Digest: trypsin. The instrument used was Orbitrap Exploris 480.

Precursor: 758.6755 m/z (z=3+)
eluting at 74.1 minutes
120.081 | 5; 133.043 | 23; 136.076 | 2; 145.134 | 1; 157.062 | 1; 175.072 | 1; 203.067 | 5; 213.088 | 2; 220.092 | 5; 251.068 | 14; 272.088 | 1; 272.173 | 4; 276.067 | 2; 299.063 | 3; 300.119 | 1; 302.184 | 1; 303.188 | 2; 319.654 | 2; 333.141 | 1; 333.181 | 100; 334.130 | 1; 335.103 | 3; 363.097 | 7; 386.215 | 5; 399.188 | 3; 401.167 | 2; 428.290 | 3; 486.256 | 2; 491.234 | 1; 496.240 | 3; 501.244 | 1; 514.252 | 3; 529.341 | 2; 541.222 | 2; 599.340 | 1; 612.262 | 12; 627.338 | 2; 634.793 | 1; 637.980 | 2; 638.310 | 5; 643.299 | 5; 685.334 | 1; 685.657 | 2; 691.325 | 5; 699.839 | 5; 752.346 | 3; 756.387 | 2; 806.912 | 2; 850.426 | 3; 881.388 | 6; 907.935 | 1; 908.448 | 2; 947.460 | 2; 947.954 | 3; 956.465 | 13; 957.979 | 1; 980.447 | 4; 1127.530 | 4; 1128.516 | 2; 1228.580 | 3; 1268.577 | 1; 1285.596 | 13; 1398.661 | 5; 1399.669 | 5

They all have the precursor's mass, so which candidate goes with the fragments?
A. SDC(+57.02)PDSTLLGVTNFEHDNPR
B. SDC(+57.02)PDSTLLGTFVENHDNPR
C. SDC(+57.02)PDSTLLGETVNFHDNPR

Best fit: B

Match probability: 0.99
Labelled peaks:
ion	m/z
imm(F)	120.081
imm(C(cam))	133.043
a_2	175.072
b_2	203.067
y_2	272.173
int PDS	300.119
y_5^2+	319.654
a_3	335.103
b_3	363.097
y_3	386.215
int PDST	401.167
y_4	501.244
int PDSTL	514.252
int PDSTLL	627.338
y_11-NH3^2+	634.793
y_17^3+	637.980
y_5	638.310
y_11^2+	643.299
y_12-NH3^2+	691.325
y_12^2+	699.839
y_6	752.346
y_13^2+	756.387
y_14^2+	806.912
y_15^2+	850.426
y_7	881.388
y_16^2+	907.935
y_17-H2O^2+	947.460
y_17-NH3^2+	947.954
y_17^2+	956.465
y_8	980.447
y_9	1127.530
y_10	1228.580
y_11-NH3	1268.577
y_11	1285.596
y_12	1398.661
y_12 iso1	1399.669